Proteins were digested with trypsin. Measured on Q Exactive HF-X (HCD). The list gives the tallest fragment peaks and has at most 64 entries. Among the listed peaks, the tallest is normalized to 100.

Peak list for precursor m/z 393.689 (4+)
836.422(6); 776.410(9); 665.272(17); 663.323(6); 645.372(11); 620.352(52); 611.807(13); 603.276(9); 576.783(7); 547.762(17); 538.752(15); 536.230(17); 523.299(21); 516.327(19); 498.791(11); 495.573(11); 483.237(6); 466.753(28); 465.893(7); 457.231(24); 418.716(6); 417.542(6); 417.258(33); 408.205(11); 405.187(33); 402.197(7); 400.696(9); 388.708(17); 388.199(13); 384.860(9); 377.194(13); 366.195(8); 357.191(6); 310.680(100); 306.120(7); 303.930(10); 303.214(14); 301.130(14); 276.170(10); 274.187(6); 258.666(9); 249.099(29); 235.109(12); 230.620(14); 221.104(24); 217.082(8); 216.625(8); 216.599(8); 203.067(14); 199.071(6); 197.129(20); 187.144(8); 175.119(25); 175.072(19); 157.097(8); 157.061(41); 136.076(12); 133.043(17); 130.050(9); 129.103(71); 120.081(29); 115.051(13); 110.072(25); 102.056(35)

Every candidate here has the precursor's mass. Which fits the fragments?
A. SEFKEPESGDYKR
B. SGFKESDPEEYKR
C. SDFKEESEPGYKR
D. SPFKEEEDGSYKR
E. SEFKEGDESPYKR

Candidate C: SDFKEESEPGYKR. Matches (b and y ions) = 4 for A, 3 for B, 14 for C, 3 for D and 4 for E.

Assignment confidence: 0.99
Ions assigned: 175.119: y1+, 303.214: y2+, 523.299: y4+, 620.352: y5+, 310.680: y5++, 836.422: y7+, 418.716: y7++, 483.237: y8++, 547.762: y9++, 611.807: y10++, 408.205: y10+++, 457.231: y11+++, 495.573: y12+++, 203.067: b2+, 366.195: y6-H2O++, 538.752: y9-H2O++, 175.072: a2+, 102.056: imm E, 120.081: imm F, 136.076: imm Y